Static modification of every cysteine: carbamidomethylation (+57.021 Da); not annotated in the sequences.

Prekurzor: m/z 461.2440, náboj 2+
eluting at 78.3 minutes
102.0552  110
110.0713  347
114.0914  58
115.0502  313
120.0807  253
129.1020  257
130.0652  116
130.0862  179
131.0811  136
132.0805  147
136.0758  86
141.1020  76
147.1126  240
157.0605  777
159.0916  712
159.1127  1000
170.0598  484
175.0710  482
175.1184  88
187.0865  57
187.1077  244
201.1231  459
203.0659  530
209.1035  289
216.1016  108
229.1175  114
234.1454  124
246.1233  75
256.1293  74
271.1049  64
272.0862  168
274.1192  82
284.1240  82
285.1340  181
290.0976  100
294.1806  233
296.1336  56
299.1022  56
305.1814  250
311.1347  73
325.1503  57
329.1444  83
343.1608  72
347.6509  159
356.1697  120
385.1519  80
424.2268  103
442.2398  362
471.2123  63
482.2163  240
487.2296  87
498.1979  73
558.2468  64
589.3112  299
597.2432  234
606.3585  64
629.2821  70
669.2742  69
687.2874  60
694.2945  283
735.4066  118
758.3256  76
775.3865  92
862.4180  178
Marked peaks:
  147.1126 y1 +K
  294.1806 y2 +F
  606.3585 y5 +QAI
  735.4066 y6 +E
  775.3865 b6
  129.1020 y1-H2O
  130.0862 y1-NH3
  498.1979 b4-NH3
  102.0552 immonium E
  120.0807 immonium F
  159.0916 immonium W
Best hit: WEQAIFK
P(correct): 70%
Not ruled out: something unlisted - 30%
Observed mass: 920.473 Da

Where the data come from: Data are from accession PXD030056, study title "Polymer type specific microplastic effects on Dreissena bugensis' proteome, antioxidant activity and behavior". Taxon: Dreissena rostriformis bugensis. The sample: material: digestive gland. The protein sample was treated with trypsin for digestion. The experiment used Q Exactive HF-X as its mass spectrometer.